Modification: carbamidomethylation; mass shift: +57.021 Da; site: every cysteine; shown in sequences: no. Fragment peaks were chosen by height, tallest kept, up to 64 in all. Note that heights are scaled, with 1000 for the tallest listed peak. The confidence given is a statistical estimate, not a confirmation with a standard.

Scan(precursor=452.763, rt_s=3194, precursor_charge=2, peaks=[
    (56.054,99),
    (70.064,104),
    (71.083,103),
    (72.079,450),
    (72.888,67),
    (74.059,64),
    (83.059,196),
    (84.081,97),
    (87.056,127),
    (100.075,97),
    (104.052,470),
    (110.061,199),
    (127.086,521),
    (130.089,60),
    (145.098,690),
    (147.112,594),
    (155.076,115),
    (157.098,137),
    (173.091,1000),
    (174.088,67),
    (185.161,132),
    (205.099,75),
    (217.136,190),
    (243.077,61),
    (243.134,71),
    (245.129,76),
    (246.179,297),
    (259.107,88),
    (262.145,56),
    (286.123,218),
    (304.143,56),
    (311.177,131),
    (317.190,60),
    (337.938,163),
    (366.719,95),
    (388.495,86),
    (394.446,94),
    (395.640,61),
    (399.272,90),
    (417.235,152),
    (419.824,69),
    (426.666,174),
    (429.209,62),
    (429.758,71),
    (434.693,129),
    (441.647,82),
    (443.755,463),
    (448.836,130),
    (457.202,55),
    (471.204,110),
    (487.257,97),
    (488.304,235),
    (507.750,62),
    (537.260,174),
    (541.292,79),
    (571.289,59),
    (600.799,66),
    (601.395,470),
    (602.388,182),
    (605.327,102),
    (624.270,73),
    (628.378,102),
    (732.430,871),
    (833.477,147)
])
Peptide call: ATMLELVK
P(correct): 0.99
Runners-up: none found
Chemical formula: C40H73N9O12S
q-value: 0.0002
Residues whose order the peaks leave open: E5-L6
What each peak is: y1 = 147.112; y2 = 246.179; y4 = 488.304; y5 = 601.395; y6 = 732.430; y6++ = 366.719; y7 = 833.477; b2 = 173.091; y1-NH3 = 130.089; b3-H2O = 286.123; a2 = 145.098; parent-H2O++ = 443.755; int(ML-CO) = 217.136; int(LE) = 243.134; int(ML) = 245.129; int(MLEL) = 487.257; V immonium = 72.079; T immonium = 74.059; K-NH3 immonium = 84.081; M immonium = 104.052

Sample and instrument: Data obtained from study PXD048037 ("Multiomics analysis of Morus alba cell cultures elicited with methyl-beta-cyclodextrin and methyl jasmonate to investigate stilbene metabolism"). Species of origin: Morus alba. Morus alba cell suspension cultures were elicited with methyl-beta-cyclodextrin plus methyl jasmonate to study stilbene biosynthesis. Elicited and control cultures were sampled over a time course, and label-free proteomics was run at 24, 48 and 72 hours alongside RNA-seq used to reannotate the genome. Conditions of this sample: material: suspension culture cells; extract: total protein, phenol extraction, tryptic digest; time: 72 h. Proteolytic enzyme: trypsin. MS2 spectra: CID, acquired on 6550 iFunnel Q-TOF LC/MS.